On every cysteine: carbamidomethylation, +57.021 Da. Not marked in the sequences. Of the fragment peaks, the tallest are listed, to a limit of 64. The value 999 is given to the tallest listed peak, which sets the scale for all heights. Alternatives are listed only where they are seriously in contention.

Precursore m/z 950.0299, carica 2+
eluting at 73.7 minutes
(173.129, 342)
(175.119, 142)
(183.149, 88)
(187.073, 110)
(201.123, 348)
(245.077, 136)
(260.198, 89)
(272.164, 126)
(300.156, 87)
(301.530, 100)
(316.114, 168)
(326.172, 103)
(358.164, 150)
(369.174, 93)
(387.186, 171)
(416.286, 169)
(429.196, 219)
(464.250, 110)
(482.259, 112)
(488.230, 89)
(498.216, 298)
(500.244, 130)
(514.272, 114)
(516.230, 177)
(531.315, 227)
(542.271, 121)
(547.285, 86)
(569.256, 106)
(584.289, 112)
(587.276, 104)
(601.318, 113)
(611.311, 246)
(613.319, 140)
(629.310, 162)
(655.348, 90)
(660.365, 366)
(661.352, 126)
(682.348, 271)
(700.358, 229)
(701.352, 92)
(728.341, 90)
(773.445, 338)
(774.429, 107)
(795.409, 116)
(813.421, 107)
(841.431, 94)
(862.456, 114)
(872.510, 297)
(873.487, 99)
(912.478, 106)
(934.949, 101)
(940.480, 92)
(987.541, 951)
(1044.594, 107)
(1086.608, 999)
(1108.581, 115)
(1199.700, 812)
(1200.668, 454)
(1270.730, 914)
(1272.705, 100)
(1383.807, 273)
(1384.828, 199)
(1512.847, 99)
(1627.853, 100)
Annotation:
a(2)	173.129
AD internal	187.073
b(2)	201.123
DE internal	245.077
y(2)	260.198
b(3)	272.164
LAD internal	300.156
ADE internal	316.114
DEL internal	358.164
b(4)-H2O	369.174
b(4)	387.186
y(3)	416.286
LADE internal	429.196
b(5)-H2O	498.216
b(5)	516.230
y(4)	531.315
a(6)	601.318
b(6)-H2O	611.311
b(6)	629.310
y(5)	660.365
b(7)-H2O	682.348
b(7)	700.358
y(6)	773.445
b(8)	813.421
y(7)	872.510
y(8)	987.541
y(9)	1086.608
b(11)-H2O	1108.581
y(10)	1199.700
y(11)	1270.730
y(12)	1383.807
y(13)	1512.847
y(14)	1627.853
Likeliest peptide: SLADELALVDVLEDK(+27.99)LK
How sure: 0.90
Competing matches: none found
Modifications: formylation on K15; Elemental formula: C84H143N19O30; Calculated monoisotopic mass: 1898.0248 Da; Error: +10.7 ppm; Share of listed intensity explained: 71%; Protein: L-lactate dehydrogenase B chain (LDHB, P07195); Protein positions: 44-60; Organism: Homo sapiens

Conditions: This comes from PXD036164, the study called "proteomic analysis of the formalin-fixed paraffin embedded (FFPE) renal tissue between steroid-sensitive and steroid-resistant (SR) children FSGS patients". Derived from Homo sapiens. The sample: material: kidney biopsy, formalin-fixed paraffin-embedded; clinical group: focal segmental glomerulosclerosis (children). Proteins were digested with trypsin. MS2 spectra: HCD, acquired on Q Exactive HF.